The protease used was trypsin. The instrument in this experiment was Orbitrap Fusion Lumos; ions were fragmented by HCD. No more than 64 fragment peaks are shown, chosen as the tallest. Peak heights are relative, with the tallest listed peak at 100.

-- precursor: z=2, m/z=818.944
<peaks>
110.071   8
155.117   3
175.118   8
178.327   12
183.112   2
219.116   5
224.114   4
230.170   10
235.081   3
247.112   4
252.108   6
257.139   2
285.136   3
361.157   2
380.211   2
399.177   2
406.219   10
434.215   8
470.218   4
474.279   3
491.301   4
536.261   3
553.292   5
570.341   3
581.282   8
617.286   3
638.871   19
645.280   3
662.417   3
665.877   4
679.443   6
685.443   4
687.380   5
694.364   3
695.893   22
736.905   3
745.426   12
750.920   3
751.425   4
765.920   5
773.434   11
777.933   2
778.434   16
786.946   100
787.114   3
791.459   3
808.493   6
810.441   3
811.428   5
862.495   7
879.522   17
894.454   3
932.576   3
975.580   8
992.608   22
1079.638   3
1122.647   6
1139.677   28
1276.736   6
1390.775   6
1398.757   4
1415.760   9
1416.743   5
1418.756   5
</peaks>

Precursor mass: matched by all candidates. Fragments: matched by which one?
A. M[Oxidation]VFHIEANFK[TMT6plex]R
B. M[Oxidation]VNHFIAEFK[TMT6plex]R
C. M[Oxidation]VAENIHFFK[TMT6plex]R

Final answer: B, M[Oxidation]VNHFIAEFK[TMT6plex]R. Matched b and y ions by option: 6 for A, 15 for B and 6 for C.

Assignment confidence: 99%
Matched peaks: 110.071 [immonium H] | 175.118 [y1] | 183.112 [b2-CH4SO] | 219.116 [a2] | 224.114 [internal-NH-CO] | 230.170 [tag ion] | 247.112 [b2] | 252.108 [internal-NH] | 257.139 [internal-HF-CO] | 285.136 [internal-HF] | 361.157 [b3] | 399.177 [internal-NHF] | 434.215 [b4-CH4SO] | 570.341 [y7^2] | 581.282 [b5-CH4SO] | 617.286 [a5] | 638.871 [y8^2] | 645.280 [b5] | 662.417 [y3-NH3] | 679.443 [y3] | 687.380 [y9-NH3^2] | 694.364 [b6-CH4SO] | 695.893 [y9^2] | 736.905 [y10-NH3^2] | 745.426 [y10^2] | 786.946 [precursor-CH4SO^2] | 791.459 [y4-NH3] | 808.493 [y4] | 862.495 [y5-NH3] | 879.522 [y5] | 975.580 [y6-NH3] | 992.608 [y6] | 1122.647 [y7-NH3] | 1139.677 [y7] | 1276.736 [y8] | 1390.775 [y9]